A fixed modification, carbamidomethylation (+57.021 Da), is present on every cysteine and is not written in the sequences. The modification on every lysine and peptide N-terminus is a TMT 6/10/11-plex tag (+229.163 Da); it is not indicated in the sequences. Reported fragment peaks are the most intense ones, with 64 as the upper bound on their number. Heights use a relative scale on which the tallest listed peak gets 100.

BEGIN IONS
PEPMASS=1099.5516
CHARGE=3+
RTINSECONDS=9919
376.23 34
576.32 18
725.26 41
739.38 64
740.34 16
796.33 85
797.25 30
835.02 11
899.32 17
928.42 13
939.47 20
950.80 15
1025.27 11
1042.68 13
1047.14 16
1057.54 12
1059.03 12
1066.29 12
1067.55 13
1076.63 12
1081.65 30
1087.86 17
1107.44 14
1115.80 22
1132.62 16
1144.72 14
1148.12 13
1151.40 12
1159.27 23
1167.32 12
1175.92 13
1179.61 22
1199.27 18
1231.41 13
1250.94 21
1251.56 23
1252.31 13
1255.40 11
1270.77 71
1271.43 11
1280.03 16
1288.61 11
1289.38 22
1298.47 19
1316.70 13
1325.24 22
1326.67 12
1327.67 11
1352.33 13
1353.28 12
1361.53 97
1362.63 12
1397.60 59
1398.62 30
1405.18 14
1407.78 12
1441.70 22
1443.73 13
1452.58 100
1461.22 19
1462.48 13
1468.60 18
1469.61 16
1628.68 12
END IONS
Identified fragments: y1 = 376.23; y3 = 576.32; y4 = 739.38; y6 = 939.47; y9 = 1326.67; y10 = 1441.70; y13²⁺ = 835.02; y19²⁺ = 1159.27; y21²⁺ = 1251.56; b4 = 725.26; b5 = 796.33; b9 = 1151.40; b10 = 1298.47; b11 = 1397.60; b12 = 1468.60; b13 = 1628.68; b16²⁺ = 928.42; b20²⁺ = 1179.61; b22²⁺ = 1280.03; b23²⁺ = 1361.53; b25²⁺ = 1461.22; b22-H2O²⁺ = 1270.77; b25-H2O²⁺ = 1452.58; y4 isotope = 740.34; b5 isotope = 797.25; y9 isotope = 1327.67; b11 isotope = 1398.62; b12 isotope = 1469.61
Sequence: TCAYAPSGNFVACGGLDNICSIYSLK (0.90)
PTMs: only the fixed ones; Formula: C138[13C]8H228N34[15N]2O44S3; Explained intensity: 64%; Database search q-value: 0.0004

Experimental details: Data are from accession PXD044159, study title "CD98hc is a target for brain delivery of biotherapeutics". Species of origin: Homo sapiens. The protease used was trypsin. Setup: Orbitrap Fusion, CID. MS2 resolution: low (0.5 m/z tolerance).